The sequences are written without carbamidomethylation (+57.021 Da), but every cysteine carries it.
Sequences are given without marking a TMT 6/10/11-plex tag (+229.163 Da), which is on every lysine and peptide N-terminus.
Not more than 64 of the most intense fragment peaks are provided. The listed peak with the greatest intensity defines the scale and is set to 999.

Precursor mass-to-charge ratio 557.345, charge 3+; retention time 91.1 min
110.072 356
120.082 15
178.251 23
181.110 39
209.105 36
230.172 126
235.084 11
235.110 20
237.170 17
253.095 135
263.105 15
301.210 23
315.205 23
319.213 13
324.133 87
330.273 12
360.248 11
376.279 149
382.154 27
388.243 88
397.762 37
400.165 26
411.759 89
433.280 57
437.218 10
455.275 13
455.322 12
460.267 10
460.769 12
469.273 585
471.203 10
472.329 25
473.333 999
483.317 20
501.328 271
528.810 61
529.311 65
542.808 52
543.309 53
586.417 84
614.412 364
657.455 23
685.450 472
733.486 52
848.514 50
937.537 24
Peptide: ASIIAHDFIPK (confident)
Modifications: only the fixed ones
Molecular formula: C73[13C]8H130N16[15N]2O19
Matched intensity: 95%
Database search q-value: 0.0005
Taxon: Desulfitobacterium hafniense
Observed mass: 1669.013 Da
Explained peaks:
473.333 → y2
469.273 → b7^2
685.450 → b5
614.412 → b4
110.072 → imm. H
501.328 → b3
376.279 → y1
253.095 → internal HD
230.172 → intact tag
411.759 → b6^2
388.243 → b2
324.133 → internal AHD
586.417 → y3
529.311 → y7^2 M+1
528.810 → y7^2
543.309 → b8^2 M+1
542.808 → b8^2
733.486 → y4
848.514 → y5
181.110 → internal AH-CO
209.105 → internal AH
400.165 → internal HDF
937.537 → b7
301.210 → b1
657.455 → a5
235.110 → internal DF-CO
483.317 → b3-H2O
237.170 → y2^2
263.105 → internal DF
120.082 → imm. F
455.322 → y2-H2O
460.769 → b7-H2O^2 M+1
360.248 → a2
460.267 → b7-H2O^2
471.203 → internal AHDF
437.218 → internal IAHD

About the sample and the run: Sample species: Desulfitobacterium hafniense DCB-2. Conditions of this sample: strain: DCB-2; material: cells; extract: OFF-Gel peptide fraction; fraction: 09. Proteolytic enzyme: trypsin. Fragmentation: HCD; instrument: Orbitrap Fusion Lumos.